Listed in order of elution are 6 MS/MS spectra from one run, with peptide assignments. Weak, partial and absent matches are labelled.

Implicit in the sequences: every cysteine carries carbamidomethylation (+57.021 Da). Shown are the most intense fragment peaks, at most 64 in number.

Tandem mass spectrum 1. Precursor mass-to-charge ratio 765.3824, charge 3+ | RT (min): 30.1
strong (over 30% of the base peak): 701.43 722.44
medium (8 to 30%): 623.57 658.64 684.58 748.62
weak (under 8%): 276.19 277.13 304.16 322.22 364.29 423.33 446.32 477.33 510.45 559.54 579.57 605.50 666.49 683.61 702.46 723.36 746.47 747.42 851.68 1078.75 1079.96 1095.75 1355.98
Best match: none found
Observed mass: 2293.125 Da

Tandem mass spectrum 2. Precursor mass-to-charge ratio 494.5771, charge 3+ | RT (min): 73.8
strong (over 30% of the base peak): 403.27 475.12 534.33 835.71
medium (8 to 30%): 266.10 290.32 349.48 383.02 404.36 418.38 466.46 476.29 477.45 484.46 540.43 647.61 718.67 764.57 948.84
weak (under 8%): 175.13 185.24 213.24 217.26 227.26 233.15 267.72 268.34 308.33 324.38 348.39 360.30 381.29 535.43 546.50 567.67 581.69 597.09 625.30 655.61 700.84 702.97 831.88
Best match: M(ox)MKDLEALMLDR 0.50; MM(ox)KDLEALMLDR 0.50
Observed mass: 1480.709 Da
Fragment annotation for the first candidate:
y4: 534.33
y3: 403.27
b7: 835.71
b8++: 475.12
y2: 290.32
b6: 764.57
b8: 948.84
b7++: 418.38
b9++: 540.43
y5: 647.61
b6++: 383.02
y3 iso1: 404.36
y6: 718.67
y4 iso1: 535.43
b10++: 597.09
y5++: 324.38

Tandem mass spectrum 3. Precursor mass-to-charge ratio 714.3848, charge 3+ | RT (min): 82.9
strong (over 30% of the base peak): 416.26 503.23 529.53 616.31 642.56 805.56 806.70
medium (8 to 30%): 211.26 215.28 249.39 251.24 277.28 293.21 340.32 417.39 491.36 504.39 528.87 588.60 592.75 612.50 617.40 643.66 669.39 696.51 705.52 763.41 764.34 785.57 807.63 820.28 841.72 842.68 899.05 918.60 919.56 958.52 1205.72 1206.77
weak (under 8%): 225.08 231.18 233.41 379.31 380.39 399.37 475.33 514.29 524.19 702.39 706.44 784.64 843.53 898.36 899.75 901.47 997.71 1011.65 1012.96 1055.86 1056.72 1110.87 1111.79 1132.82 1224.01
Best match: (pyro)-QVEYLVNEKHIYLLPSGR 0.99
Molecular formula: C99H153N25O28
Observed mass: 2140.133 Da
Fragment annotation:
y7: 805.56
y4: 416.26
b4: 503.23
b5: 616.31
y5: 529.53
y6: 642.56
y7 iso1: 806.70
b3: 340.32
b5 iso1: 617.40
y10++: 592.75
b10++: 612.50
y6 iso1: 643.66
b10-H2O: 1205.72
y4 iso1: 417.39
y14++: 820.28
b8: 958.52
b4 iso1: 504.39
y13++: 763.41
y8: 918.60
b2: 211.26
b10-H2O iso1: 1206.77
y9: 1055.86
a4: 475.33
y4-NH3: 399.37

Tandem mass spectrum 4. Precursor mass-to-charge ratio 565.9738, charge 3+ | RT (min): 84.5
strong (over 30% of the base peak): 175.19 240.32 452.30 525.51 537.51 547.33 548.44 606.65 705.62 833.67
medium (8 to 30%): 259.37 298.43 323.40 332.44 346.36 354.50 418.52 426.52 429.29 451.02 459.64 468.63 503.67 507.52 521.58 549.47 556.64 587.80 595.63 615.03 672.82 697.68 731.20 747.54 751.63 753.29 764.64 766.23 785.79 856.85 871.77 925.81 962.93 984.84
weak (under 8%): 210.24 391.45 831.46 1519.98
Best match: no confident match
Observed mass: 1694.900 Da

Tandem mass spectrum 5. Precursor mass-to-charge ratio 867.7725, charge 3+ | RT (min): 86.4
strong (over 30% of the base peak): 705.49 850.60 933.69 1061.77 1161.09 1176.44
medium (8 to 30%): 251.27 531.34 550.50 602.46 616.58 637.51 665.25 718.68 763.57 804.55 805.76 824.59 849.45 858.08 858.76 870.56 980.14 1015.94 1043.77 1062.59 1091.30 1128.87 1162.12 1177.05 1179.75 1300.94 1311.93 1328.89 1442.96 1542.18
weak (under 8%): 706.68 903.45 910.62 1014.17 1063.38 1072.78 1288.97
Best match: HLGLESTCDDSIIVKEVCTVVAR 0.99
Molecular formula: C109H185N31O38S2
Observed mass: 2600.296 Da
Fragment annotation:
y21++: 1176.44
y8: 933.69
y9: 1061.77
y6: 705.49
y10: 1161.09
y7: 804.55
y9 iso1: 1062.59
b2: 251.27
b5: 550.50
b10 or b20++: 1128.87
y10 iso1: 1162.12
y9-H2O: 1043.77
b12: 1328.89
b12++: 665.25
b6 or y11++: 637.51
y9++: 531.34
a8: 870.56
y19++: 1091.30
y6 iso1: 706.68

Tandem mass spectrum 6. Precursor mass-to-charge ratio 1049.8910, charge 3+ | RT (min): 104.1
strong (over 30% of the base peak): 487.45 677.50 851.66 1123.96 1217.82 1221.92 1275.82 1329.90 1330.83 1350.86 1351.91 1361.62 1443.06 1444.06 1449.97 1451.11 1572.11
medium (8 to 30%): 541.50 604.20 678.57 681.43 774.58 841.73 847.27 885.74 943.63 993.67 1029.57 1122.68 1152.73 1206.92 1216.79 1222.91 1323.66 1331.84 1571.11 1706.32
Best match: RIPYFPANQEILQKVEVEYETLPGWK 0.90
Molecular formula: C148H223N35O41
Observed mass: 3146.651 Da
Fragment annotation:
y4: 487.45
b5: 677.50
y11: 1350.86
b12 iso1: 1444.06
y12: 1449.97
b11: 1329.90
b12: 1443.06
y11 iso1: 1351.91
y12 iso1: 1451.11
y10: 1221.92
y10 iso1: 1222.91
b5 iso1: 678.57
b13: 1571.11
y9: 1122.68
y8: 993.67
b10: 1216.79
b6: 774.58

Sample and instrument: The enzyme used for digestion was trypsin. Fragment m/z values are accurate only to about 0.5.